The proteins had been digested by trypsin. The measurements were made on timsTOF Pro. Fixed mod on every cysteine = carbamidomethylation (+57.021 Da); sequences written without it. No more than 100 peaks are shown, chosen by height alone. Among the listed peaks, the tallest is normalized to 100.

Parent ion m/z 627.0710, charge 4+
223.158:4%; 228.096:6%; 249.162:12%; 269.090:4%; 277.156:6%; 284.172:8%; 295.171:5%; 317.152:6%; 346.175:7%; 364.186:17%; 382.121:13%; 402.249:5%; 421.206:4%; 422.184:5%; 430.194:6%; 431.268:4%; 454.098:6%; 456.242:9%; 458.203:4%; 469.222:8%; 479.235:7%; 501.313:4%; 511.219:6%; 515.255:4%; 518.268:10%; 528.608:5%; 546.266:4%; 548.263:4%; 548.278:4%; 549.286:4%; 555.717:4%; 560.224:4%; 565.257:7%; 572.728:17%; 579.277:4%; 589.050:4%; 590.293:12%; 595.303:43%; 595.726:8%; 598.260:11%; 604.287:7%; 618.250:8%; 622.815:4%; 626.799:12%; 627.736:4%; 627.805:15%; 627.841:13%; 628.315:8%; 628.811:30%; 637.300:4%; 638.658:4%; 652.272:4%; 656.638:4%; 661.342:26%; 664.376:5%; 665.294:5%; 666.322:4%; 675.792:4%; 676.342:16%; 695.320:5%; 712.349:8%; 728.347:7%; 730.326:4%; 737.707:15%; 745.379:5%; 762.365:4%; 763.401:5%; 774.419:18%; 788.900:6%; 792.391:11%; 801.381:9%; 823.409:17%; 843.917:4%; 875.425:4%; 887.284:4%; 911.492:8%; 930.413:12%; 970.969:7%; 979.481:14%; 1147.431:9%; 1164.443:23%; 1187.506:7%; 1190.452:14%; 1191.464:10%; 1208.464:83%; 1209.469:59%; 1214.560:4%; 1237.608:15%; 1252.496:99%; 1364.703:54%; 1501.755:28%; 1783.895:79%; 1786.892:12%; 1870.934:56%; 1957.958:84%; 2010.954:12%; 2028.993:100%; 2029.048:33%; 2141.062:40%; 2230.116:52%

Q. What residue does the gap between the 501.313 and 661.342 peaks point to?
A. The match is cysteine (C) with carbamidomethylation: gap 160.029, residue mass 160.031.

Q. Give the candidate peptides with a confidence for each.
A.
- LYSIASSPNAHPEQVHLCVGAVR, 0.99

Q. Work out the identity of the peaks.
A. y19 (2028.993), y18 (1957.958), y16 (1783.895), y17 (1870.934), y12 (1364.703), y16^3 (595.303), y13 (1501.755), y6 (661.342), y7 (774.419), b3 (364.186), y18^2 (979.481), y19-18 (2010.954), a2 (249.162), y8^2 (456.242), y8 (911.492), b3-18 (346.175), y18-17^2 (970.969), b2 (277.156), b15-18^2 (788.900), y4 (402.249), prec-17^4 (622.815), y5 (501.313), y15^2 (843.917)

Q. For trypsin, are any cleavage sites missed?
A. No.

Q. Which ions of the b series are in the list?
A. b2 and b3.

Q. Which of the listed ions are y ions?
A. y4, y5, y6, y7, y8, y12, y13, y15, y16, y17, y18 and y19.